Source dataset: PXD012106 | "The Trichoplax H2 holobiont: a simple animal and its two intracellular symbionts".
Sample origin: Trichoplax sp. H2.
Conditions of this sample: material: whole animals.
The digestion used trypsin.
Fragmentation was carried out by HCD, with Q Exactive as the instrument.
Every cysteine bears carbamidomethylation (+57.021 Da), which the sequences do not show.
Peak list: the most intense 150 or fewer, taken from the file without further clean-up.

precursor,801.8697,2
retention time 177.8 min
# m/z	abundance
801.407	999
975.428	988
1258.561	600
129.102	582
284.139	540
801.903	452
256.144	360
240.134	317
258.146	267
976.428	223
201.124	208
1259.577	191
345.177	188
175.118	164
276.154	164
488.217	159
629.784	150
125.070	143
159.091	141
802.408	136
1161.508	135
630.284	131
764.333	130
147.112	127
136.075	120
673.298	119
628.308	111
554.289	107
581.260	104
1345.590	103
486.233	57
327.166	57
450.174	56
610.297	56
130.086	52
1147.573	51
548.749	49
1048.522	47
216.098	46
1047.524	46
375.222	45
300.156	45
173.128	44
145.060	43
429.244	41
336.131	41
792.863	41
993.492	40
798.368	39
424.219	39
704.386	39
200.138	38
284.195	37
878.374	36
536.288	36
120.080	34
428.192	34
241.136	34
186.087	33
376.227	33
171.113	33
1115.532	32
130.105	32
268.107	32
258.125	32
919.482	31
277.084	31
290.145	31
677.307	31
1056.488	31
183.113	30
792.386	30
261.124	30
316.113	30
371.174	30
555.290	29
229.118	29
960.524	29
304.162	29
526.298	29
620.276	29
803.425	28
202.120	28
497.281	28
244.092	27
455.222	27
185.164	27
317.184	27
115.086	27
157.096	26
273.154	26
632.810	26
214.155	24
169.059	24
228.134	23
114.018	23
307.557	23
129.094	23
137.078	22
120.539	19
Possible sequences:
#1 GSLSPWPNSGGICDR | confident, 99%
Mods: only the fixed ones; Calculated monoisotopic mass: 1601.7256 Da; Intensity explained: 54%; Cleavages seen: 12 of 14; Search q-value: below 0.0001; Protein match: Perlecan-like perl 1 protein (perl 1, A0A0F6QN00); Precursor neutral mass: 1601.725 Da
Peak annotations:
- 975.428: y9
- 1258.561: y11
- 284.139: internal PW
- 256.144: internal PW-CO
- 240.134: b3-H2O
- 258.146: b3
- 976.428: y9 isotope
- 201.124: internal SL
- 345.177: b4
- 175.118: y1
- 488.217: y9++
- 629.784: y11++
- 159.091: imm W
- 1161.508: y10
- 630.284: y11++ isotope
- 764.333: y7
- 673.298: y12++
- 628.308: b6
- 581.260: y10++
- 1345.590: y12
- 327.166: b4-H2O
- 450.174: y3
- 610.297: b6-H2O
- 173.128: internal SL-CO
- 145.060: b2
- 792.863: prec-H2O++
- 424.219: b5-H2O
- 878.374: y8
- 241.136: b3-H2O isotope
- 171.113: internal GI
- 290.145: y2
- 677.307: y6
- 183.113: internal SL-H2O
- 620.276: y5
- 317.184: a4
- 228.134: internal GGI